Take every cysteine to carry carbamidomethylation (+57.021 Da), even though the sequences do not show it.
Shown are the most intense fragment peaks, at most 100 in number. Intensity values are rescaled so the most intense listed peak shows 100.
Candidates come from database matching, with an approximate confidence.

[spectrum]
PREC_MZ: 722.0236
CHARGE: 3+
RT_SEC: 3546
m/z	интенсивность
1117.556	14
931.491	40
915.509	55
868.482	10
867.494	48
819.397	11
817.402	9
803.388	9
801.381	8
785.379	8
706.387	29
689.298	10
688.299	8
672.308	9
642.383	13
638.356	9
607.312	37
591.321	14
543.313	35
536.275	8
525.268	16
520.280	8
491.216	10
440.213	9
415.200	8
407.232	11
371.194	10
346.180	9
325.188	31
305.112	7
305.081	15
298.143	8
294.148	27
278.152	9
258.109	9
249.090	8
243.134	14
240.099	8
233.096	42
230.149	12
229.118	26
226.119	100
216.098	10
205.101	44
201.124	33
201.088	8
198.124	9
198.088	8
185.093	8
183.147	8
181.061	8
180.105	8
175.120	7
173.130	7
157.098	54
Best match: TMLEQSLVESDPQVAEIM[Oxidation]K - 99%
PTMs: oxidation on M18 | Elemental formula: C91H154N22O34S2 | Calculated mass: 2163.0439 Da | Error: +2.3 ppm | Bonds covered: 8 of 18 | Neutral mass: 2163.049 Da
Peaks accounted for: 867.494: y8-CH4SO, 205.101: a2, 233.096: b2, 931.491: y8, 607.312: y5, 543.313: y5-CH4SO, 325.188: internal PQV, 706.387: y6, 294.148: y2, 525.268: internal PQVAE, 642.383: y6-CH4SO, 230.149: y2-CH4SO, 407.232: y3, 371.194: internal LEQ, 672.308: b6-H2O, 440.213: internal DPQV, 346.180: b3, 536.275: y4, 785.379: b7-H2O

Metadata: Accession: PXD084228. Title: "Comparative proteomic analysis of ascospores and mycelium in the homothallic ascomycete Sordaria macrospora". Sample from Sordaria macrospora. Recorded for this sample: genotype: wild type; medium: SWG medium. Digestion was done with trypsin. Peptides were fragmented with HCD and the spectra were recorded on Q Exactive HF.